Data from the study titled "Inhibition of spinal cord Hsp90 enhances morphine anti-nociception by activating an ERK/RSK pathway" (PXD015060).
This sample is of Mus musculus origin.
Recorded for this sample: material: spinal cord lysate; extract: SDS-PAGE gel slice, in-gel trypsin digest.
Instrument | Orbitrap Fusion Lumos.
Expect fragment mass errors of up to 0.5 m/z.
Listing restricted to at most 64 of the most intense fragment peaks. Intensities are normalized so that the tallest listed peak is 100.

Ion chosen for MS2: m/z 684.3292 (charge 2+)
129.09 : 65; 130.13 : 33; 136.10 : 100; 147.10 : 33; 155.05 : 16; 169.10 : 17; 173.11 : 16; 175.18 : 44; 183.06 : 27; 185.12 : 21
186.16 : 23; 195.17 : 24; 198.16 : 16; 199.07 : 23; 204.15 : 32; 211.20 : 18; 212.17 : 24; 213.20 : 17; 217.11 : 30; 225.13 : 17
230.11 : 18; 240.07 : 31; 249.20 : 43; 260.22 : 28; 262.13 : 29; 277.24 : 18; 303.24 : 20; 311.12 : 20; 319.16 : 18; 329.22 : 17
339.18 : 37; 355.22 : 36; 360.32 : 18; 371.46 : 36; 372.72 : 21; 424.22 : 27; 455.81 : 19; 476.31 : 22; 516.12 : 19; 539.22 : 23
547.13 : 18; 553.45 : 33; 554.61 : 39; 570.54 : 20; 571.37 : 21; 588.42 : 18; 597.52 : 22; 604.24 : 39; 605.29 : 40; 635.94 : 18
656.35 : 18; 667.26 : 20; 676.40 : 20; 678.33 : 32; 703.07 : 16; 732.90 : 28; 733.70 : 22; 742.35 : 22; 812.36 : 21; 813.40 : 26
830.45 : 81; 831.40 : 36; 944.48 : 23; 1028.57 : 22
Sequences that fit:
- LYM[+15.9949]NPGAESELK (0.99)
Molecular formula: C59H94N14O21S
Matched intensity: 32%
Protein: Intermembrane lipid transfer protein VPS13C (Vps13c, Q8BX70)
Taxon: Mus musculus
Neutral mass: 1366.644 Da
Annotated peaks: 147.10: y1; 260.22: y2; 476.31: y4; 605.29: y5; 676.40: y6; 830.45: y8; 944.48: y9; 277.24: b2; 424.22: b3; 129.09: y1-H2O; 813.40: y8-NH3; 249.20: a2; 136.10: immonium Y; 831.40: y8 iso1